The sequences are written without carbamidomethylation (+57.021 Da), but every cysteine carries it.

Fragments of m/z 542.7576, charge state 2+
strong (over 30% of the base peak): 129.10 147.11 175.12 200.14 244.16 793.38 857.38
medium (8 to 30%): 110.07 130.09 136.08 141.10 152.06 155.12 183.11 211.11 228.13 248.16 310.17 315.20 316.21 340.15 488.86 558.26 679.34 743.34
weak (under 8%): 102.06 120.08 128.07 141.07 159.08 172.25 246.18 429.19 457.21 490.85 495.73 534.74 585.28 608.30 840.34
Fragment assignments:
y1-H2O+ 129.10
y1-NH3+ 130.09
immonium Y 136.08
y1+ 147.11
a2+ 200.14
b2-NH3+ 211.11
b2+ 228.13
y2+ 310.17
y7++ 429.19
y3+ 457.21
y4+ 558.26
y5-CH4SO+ 608.30
y6-CH4SO+ 679.34
y6+ 743.34
y7-CH4SO+ 793.38
y7-NH3+ 840.34
y7+ 857.38
Proposed sequence: NLNANTM(ox)YK
Estimated probability: 0.99
Modified residues: oxidation on M7 | Formula: C45H73N13O16S | Theoretical neutral mass: 1083.5019 Da | Precursor neutral mass: 1083.501 Da

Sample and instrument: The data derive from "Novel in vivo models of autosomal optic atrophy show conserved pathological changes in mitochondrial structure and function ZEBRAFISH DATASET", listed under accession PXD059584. Sample: Danio rerio. Recorded for this sample: material: larval heads. Enzymatic digestion was performed using trypsin. Acquisition instrument: Q Exactive. Multiply charged fragments may be listed at their singly charged m/z, since the data were charge-deconvoluted.